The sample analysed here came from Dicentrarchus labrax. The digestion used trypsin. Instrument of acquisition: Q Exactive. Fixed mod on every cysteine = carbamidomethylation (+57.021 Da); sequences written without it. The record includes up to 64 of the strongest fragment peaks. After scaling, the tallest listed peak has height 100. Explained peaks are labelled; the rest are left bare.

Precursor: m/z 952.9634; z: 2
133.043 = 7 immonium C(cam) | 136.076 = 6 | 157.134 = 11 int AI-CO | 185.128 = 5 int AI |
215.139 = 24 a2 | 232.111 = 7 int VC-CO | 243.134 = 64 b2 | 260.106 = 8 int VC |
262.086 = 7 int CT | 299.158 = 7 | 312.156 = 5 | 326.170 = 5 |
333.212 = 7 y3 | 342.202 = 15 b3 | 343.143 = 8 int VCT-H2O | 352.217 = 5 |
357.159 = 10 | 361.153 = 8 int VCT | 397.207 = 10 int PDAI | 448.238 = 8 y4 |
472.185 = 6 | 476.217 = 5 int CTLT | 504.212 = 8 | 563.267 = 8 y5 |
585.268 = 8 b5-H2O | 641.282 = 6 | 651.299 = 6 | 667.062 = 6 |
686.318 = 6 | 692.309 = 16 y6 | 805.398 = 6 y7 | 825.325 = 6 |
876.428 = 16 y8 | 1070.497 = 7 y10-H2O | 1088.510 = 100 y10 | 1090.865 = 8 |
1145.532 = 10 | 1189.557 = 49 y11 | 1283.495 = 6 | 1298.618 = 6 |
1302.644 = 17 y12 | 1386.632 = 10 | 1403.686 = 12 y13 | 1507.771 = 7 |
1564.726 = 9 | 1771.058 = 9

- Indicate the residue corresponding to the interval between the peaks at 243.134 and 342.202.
  A difference of 99.068 is observed; it matches valine (V), residue mass 99.068.

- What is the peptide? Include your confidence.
  IEVCTLTPDAIEDDSVK
Estimated confidence: 0.99

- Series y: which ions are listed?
  y3, y4, y5, y6, y7, y8, y10, y11, y12 and y13.

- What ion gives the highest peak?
  That's y10 at m/z 1088.510, in other words the last 10 residues (PDAIEDDSVK), charge 1+.